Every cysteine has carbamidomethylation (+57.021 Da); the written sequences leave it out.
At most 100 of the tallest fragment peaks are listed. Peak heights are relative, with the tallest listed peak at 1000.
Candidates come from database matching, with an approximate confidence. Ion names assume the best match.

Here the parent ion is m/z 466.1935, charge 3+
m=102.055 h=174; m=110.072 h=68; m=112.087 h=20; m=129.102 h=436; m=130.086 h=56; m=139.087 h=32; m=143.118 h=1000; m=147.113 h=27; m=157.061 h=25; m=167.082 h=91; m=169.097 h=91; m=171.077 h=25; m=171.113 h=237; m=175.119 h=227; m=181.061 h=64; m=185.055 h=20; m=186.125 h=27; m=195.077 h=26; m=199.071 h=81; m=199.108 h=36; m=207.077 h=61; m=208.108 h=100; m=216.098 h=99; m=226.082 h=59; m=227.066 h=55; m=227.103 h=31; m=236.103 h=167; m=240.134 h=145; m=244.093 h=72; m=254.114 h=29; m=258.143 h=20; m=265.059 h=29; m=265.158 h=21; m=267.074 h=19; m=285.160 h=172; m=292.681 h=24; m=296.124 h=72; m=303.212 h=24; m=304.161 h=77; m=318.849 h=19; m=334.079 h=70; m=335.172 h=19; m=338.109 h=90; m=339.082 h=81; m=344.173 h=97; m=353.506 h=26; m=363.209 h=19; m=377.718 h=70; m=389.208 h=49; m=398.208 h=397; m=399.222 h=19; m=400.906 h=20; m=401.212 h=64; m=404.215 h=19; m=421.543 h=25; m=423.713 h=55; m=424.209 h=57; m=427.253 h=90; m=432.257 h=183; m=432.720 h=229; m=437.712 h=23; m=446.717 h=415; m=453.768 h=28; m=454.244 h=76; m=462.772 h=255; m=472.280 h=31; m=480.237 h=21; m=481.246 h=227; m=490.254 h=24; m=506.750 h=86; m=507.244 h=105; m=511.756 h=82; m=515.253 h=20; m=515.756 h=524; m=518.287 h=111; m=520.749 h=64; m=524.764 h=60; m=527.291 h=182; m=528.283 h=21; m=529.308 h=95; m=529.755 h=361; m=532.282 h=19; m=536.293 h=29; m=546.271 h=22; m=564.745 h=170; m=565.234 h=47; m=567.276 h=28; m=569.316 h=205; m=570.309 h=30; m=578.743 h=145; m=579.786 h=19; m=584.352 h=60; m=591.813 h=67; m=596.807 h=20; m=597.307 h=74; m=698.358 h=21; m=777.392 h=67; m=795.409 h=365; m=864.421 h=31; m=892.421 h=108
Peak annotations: 175.119 (y1), 304.161 (y2), 432.257 (y3), 569.316 (y4), 285.160 (y4++), 698.358 (y5), 795.409 (y6), 398.208 (y6++), 171.113 (b2), 338.109 (b3), 777.392 (y6-H2O), 389.208 (y6-H2O++), 432.720 (y7-H3PO4++), 481.246 (y8-H3PO4++), 564.745 (y9-H3PO4++), 240.134 (b3-H3PO4), 143.118 (a2), 102.055 (imm. E), 110.072 (imm. H), 112.087 (imm. R-NH3)
Peptide call: AVS[Phospho]PS[Phospho]PEHKER
Confidence in the match: confident, 99%
PTMs: phosphorylation on S3 and phosphorylation on S5; Calculated monoisotopic mass: 1395.5585 Da; Precursor error: +0.1 ppm; Neutral mass: 1395.559 Da; Residues the ladder does not order: A1-V2, P4-S5

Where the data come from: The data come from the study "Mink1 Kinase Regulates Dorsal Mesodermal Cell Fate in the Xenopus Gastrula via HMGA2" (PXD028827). The sample derives from Xenopus tropicalis. Sample conditions: material: whole embryo lysate, soluble fraction; genotype: wild type; treatment: uninjected control; time: stage 12. MS used: LTQ Orbitrap Elite.